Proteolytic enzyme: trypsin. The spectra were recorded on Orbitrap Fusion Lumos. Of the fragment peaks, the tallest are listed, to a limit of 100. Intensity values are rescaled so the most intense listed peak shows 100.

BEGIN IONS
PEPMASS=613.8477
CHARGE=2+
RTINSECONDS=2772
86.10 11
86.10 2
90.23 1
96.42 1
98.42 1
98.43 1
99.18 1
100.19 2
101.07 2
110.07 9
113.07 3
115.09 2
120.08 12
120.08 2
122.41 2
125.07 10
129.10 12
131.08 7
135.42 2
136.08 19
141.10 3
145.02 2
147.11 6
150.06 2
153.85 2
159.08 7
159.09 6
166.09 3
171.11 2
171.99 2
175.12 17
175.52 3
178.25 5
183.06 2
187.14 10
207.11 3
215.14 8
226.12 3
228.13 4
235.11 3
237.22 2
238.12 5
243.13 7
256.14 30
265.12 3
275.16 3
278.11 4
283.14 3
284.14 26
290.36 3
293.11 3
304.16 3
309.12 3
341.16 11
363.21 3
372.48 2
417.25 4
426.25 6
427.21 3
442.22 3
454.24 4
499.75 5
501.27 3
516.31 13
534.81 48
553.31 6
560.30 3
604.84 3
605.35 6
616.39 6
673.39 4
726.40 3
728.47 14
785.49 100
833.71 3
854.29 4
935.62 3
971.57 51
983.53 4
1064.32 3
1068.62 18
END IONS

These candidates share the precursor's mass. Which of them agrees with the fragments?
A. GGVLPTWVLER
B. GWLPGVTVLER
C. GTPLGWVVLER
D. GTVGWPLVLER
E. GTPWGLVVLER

Which one? E, GTPWGLVVLER. b and y ions matched: 4 for A, 5 for B, 8 for C, 7 for D and 10 for E.

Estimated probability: 99%
Ion assignments: 86.10 (imm(L/I)) | 131.08 (a2) | 159.08 (b2) | 159.09 (imm(W)) | 171.11 (GL internal) | 175.12 (y1) | 215.14 (LE-CO internal) | 228.13 (a3) | 238.12 (b3-H2O) | 243.13 (LE internal) | 256.14 (PW-CO internal) | 284.14 (PW internal) | 304.16 (y2) | 341.16 (PWG internal) | 417.25 (y3) | 454.24 (PWGL internal) | 516.31 (y4) | 534.81 (y9++) | 553.31 (PWGLV internal) | 604.84 (parent-H2O++) | 728.47 (y6) | 785.49 (y7) | 971.57 (y8) | 1068.62 (y9)